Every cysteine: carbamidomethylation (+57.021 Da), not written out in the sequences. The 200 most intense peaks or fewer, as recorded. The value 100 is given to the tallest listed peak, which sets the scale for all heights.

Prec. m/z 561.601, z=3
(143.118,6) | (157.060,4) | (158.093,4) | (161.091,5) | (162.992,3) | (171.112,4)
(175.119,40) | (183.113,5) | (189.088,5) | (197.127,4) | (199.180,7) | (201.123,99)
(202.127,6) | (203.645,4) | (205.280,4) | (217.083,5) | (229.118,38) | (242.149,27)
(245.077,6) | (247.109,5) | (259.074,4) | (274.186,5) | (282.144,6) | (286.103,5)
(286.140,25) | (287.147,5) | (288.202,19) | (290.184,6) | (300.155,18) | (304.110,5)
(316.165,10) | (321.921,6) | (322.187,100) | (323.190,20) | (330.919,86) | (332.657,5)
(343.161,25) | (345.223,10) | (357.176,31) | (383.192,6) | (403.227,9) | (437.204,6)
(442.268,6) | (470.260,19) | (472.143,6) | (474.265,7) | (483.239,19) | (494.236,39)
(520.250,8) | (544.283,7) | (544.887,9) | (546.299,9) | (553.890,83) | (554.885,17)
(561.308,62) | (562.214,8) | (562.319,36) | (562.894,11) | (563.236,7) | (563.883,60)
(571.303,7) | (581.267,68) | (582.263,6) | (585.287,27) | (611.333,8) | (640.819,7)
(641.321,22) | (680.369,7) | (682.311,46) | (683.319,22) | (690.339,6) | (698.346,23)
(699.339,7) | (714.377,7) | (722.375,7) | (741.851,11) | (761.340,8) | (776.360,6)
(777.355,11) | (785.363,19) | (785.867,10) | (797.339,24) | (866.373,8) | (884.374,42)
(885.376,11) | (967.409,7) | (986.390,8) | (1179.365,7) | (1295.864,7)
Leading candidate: DLAK(+42.01)DITSDTSGDFR
Certainty: highly likely, 85%
Not ruled out: (+42.01)-DLAKDITSDTSGDFR (less likely, 15%)
The fragments leave the site open.
PTMs: acetylation on K4; Chemical formula: C70H111N19O29; Calculated monoisotopic mass: 1681.7795 Da; Explained intensity: 48%; Cleavages seen: 11 of 14; Protein's organism: Homo sapiens; Measured neutral mass: 1681.781 Da; Order not fixed by the main ion series: D1-L2, I6-T7, G12-D13
Peak identities, taking the likeliest candidate: 143.118 [imm K(ac)], 158.093 [y1-NH3], 161.091 [int(TS-CO)], 175.119 [y1], 189.088 [int(TS)], 201.123 [a2], 202.127 [a2 isotope], 217.083 [int(DT)], 229.118 [b2], 242.149 [int(AK(+42.01))], 282.144 [b3-H2O], 286.140 [int(K(+42.01)D)], 300.155 [b3], 322.187 [y2], 323.190 [y2 isotope], 332.657 [y6-H2O 2+], 357.176 [int(AK(+42.01)D)], 442.268 [a4], 470.260 [b4], 494.236 [y4], 581.267 [y5], 585.287 [b5], 682.311 [y6], 683.319 [y6 isotope], 797.339 [y7], 884.374 [y8], 885.376 [y8 isotope], 967.409 [y9-H2O]

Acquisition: The specimen is from Homo sapiens. Recorded for this sample: run type: fraction series; strain: Jurkat; material: cell lysate; extract: ubiquitinated peptides (COFRADIC enrichment); method: Q Exactive. The proteins were cleaved with trypsin. How were the ions fragmented? By HCD.